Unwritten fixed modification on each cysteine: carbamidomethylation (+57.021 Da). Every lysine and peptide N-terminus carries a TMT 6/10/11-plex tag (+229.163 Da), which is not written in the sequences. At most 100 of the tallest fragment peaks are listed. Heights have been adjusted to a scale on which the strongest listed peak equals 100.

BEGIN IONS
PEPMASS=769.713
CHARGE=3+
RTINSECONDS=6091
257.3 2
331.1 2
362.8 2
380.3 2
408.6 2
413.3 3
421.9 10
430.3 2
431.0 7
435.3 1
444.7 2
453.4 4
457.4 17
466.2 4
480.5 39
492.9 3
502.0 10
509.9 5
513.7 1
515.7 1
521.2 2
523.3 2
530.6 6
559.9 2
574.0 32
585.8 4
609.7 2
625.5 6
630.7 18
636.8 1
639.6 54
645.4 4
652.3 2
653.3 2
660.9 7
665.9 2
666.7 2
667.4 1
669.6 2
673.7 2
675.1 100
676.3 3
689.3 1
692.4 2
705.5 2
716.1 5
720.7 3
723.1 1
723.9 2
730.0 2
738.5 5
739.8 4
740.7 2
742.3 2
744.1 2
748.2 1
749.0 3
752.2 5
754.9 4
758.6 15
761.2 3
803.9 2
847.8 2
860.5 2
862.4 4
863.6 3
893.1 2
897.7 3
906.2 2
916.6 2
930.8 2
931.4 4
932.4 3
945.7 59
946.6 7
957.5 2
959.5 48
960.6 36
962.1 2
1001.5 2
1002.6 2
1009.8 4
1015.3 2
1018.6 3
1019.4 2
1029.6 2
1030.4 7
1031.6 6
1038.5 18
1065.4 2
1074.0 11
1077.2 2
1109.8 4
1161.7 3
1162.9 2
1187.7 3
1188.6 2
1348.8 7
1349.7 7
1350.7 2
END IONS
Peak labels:
652.3,y5
862.4,y7 +PL
959.5,y8 +P
480.5,y8^2
1030.4,y9 +A
1161.7,y10 +M
645.4,y11^2 +Q
1018.6,b6
574.0,b7^2 +Q
639.6,b8^2 +M
1348.8,b9 +A
675.1,b9^2
893.1,b13^2
630.7,b8-H2O^2 or b8-NH3^2
960.6,y8+i
1019.4,b6+i
1031.6,y9+i
1162.9,y10+i
1349.7,b9+i
Rank 1: HCNTYLQMAPPLESFNR
Conf.: high
Competing matches: none found
Elemental formula: C98[13C]4H156N27[15N]O29S2 | Calculated monoisotopic mass: 2306.1139 Da | Bonds covered: 7 of 16 | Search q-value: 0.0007 | Source protein: Phosphorylated CTD-interacting factor 1 (PAPYR_10961, A0ABQ8U7Q3) | Position in protein: 58-74

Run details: Sampled organism(s): Paratrimastix pyriformis. Experimental condition: material: cells; tmt channels: differential centrifugation subcellular fractions (LOPIT). Protease: trypsin. Acquisition: CID on Orbitrap Fusion. Fragments were measured at unit resolution, so match them within 0.5 m/z.